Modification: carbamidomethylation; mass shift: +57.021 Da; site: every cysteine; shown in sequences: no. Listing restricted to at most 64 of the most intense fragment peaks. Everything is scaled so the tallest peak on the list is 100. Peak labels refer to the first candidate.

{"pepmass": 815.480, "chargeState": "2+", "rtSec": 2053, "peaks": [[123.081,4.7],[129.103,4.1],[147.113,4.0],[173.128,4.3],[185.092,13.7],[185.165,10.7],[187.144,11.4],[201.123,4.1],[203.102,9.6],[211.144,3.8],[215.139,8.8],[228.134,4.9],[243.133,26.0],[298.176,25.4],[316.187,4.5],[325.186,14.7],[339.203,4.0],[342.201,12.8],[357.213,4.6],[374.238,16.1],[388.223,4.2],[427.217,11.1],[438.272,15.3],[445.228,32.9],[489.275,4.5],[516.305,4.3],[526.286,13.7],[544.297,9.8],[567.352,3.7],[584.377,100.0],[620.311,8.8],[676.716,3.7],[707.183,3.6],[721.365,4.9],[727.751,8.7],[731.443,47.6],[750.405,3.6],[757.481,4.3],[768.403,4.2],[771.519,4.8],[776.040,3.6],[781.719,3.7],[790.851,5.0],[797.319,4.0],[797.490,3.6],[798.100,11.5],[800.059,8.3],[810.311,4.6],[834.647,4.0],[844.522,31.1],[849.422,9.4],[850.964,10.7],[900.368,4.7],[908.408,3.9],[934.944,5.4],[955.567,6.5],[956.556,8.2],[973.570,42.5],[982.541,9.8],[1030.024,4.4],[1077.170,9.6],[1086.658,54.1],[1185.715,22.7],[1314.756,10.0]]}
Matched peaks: 147.113 (y1); 374.238 (y3); 584.377 (y5); 731.443 (y6); 844.522 (y7); 973.570 (y8); 1086.658 (y9); 1185.715 (y10); 1314.756 (y11); 203.102 (b2); 316.187 (b3); 445.228 (b4); 544.297 (b5); 129.103 (y1-H2O); 357.213 (y3-NH3); 567.352 (y5-NH3); 185.092 (b2-H2O); 298.176 (b3-H2O); 427.217 (b4-H2O); 526.286 (b5-H2O); 516.305 (a5); 187.144 (internal TL-CO); 211.144 (internal PI); 215.139 (internal TL); 228.134 (internal IN); 243.133 (internal LE); 325.186 (internal PIN); 342.201 (internal LEV); 438.272 (internal PINI)
Leading candidate: TTLEVLQ(deam)LFPINIK
ID confidence: secure
Mods: deamidation on Q7
Molecular formula: C77H128N16O22
Theoretical neutral mass: 1628.9389 Da
Observed mass: 1628.945 Da

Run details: Species sampled: Homo sapiens. Experimental condition: run type: fraction series; strain: HEK293; material: cells; fraction: 13. Peptides were generated by digestion with trypsin. How were the ions fragmented? By HCD.